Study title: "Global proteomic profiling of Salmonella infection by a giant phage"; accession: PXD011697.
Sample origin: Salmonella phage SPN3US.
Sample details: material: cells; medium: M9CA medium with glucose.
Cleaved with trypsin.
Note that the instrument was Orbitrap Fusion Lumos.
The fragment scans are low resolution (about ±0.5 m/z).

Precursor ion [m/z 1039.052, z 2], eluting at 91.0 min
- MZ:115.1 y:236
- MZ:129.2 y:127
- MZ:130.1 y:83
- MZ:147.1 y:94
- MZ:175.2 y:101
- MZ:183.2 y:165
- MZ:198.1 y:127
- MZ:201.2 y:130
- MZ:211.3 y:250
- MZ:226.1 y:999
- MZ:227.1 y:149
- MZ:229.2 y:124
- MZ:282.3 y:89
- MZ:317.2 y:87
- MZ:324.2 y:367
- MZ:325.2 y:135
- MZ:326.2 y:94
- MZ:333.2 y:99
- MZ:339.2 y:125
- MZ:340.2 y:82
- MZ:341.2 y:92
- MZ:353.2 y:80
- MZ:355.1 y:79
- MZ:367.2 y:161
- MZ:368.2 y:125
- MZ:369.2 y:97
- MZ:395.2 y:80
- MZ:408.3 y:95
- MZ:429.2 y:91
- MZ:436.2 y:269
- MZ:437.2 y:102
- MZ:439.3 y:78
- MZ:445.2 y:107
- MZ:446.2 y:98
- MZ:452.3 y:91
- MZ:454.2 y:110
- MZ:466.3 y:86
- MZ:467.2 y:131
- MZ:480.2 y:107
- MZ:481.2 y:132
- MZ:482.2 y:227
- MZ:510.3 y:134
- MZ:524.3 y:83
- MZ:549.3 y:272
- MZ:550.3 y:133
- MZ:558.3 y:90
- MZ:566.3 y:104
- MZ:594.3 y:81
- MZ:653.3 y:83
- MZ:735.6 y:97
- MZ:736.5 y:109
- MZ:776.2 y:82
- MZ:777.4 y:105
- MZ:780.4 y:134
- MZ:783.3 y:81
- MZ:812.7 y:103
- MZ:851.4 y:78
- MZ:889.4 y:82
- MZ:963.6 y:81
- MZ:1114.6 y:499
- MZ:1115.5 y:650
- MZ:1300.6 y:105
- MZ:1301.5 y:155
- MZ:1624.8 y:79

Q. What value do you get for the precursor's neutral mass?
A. It comes to 2076.089 Da, via (m/z − 1.00728) × 2.

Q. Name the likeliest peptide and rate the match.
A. {"DLPQPLLWPQLQVSEGEK": "secure, 99%"}

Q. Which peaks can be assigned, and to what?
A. {"129.2": "y1-H2O", "147.1": "y1", "201.2": "a2", "211.3": "b2-H2O", "229.2": "b2", "333.2": "y3", "436.2": "b4-H2O", "445.2": "y4-NH3", "454.2": "b4", "549.3": "y5", "550.3": "y5+i", "776.2": "y7", "777.4": "b7", "812.7": "y14²⁺", "889.4": "y8", "963.6": "b8", "1114.6": "y10", "1300.6": "y11"}

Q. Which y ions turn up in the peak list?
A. y1, y3, y5, y7, y8, y10, y11 and y14.

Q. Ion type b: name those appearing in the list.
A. b2, b4, b7 and b8.